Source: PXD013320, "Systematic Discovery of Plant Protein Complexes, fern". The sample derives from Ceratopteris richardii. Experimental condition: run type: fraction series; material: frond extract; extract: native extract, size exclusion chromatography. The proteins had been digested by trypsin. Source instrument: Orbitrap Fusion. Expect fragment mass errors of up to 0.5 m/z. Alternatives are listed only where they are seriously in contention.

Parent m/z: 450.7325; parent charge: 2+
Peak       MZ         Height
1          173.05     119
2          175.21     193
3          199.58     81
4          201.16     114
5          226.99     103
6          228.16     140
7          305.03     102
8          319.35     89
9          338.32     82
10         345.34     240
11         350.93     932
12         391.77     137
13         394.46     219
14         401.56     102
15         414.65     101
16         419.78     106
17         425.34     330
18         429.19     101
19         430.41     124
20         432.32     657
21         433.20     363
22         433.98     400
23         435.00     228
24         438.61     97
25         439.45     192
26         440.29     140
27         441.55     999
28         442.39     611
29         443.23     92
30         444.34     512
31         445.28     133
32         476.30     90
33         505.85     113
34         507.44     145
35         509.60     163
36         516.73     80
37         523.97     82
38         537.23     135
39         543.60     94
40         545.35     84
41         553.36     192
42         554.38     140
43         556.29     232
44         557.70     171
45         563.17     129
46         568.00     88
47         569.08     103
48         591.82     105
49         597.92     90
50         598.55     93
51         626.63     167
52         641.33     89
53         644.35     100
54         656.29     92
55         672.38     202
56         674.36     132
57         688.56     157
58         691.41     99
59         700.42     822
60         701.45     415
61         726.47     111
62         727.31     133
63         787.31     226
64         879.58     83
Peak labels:
y1	175.21
b2	201.16
y2	338.32
y5++	350.93
y6++	394.46
y3	425.34
p-H2O++	441.55
b4	476.30
b5-H2O	545.35
y4	553.36
y5	700.42
y5 M+1	701.45
b6	726.47
y6	787.31
Best candidate: LSFQSYR
Estimated confidence: very high
Runners-up: none found
Chemical formula: C41H61N11O12; Calculated mass: 899.4501 Da; Mass error: +0.4 ppm; Explained intensity: 37%; Order not fixed by the main ion series: none